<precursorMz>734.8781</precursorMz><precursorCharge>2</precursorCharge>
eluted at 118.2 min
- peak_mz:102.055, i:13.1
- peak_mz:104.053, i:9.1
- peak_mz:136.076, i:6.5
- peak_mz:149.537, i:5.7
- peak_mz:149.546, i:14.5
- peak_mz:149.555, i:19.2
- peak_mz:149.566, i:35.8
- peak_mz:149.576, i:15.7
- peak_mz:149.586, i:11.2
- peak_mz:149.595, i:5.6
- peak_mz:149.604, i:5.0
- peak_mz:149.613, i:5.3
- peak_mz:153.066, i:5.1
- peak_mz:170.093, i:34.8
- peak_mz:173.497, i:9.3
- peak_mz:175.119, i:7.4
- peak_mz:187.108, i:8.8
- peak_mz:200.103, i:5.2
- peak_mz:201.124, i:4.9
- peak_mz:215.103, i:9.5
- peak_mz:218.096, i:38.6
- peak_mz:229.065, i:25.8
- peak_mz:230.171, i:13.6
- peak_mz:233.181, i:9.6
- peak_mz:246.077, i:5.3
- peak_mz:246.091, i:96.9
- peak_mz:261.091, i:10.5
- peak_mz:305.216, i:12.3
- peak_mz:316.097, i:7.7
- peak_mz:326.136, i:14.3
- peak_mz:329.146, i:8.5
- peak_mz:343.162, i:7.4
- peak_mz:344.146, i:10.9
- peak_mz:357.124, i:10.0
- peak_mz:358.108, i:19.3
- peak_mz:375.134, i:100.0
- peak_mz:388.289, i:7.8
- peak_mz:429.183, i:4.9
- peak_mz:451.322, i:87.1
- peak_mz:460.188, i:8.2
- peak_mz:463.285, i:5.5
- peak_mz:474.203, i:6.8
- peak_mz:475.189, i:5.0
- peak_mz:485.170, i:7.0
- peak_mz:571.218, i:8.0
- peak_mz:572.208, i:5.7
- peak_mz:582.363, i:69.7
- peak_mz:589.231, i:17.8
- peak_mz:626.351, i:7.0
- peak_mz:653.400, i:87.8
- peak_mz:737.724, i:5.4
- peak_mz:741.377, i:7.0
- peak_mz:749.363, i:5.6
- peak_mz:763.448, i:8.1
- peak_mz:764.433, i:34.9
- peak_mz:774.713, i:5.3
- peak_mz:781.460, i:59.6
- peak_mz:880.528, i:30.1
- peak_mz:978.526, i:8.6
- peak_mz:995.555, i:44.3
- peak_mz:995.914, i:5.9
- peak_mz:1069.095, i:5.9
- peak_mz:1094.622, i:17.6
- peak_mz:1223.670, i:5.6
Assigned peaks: 451.322 [y1 +K(+304.21)], 582.363 [y2 +M], 653.400 [y3 +A], 781.460 [y4 +Q], 880.528 [y5 +V], 995.555 [y6 +D], 1094.622 [y7 +V], 1223.670 [y8 +E], 246.091 [b2 +NM], 375.134 [b3 +E], 474.203 [b4 +V], 589.231 [b5 +D], 763.448 [y4-H2O], 764.433 [y4-NH3], 978.526 [y6-NH3], 229.065 [b2-NH3], 357.124 [b3-H2O], 358.108 [b3-NH3], 571.218 [b5-H2O], 572.208 [b5-NH3], 218.096 [a2], 187.108 [VD-CO internal], 200.103 [QA internal], 215.103 [VD internal], 261.091 [ME internal], 326.136 [EVD-H2O internal], 343.162 [DVQ internal], 344.146 [EVD internal], 475.189 [MEVD internal], 102.055 [immonium E], 104.053 [immonium M], 305.216 [tag ion]
Candidates: {"NMEVDVQAMK(+304.21)": "99%"}
PTMs: a TMTpro tag on K10 | Formula: C55[13C]7H106N14[15N]2O20S2 | Theoretical neutral mass: 1467.7386 Da | Precursor error: +2.1 ppm | Intensity explained: 74% | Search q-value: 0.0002 | Protein match: Sphingosine-1-phosphate lyase 1 (Sgpl1, Q8R0X7) | Residues: 264-273 | Precursor neutral mass: 1467.742 Da | Order not shown by the fragments: N1-M2

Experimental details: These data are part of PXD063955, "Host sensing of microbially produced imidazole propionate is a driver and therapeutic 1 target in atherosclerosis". The sample was obtained from Mus musculus. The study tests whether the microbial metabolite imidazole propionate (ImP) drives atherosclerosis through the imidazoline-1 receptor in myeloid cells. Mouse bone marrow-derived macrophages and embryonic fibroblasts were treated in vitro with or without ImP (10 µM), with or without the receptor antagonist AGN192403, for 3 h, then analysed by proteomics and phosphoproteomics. Enzyme used for proteolysis: trypsin. MS instrument: Orbitrap Fusion | fragmentation: HCD.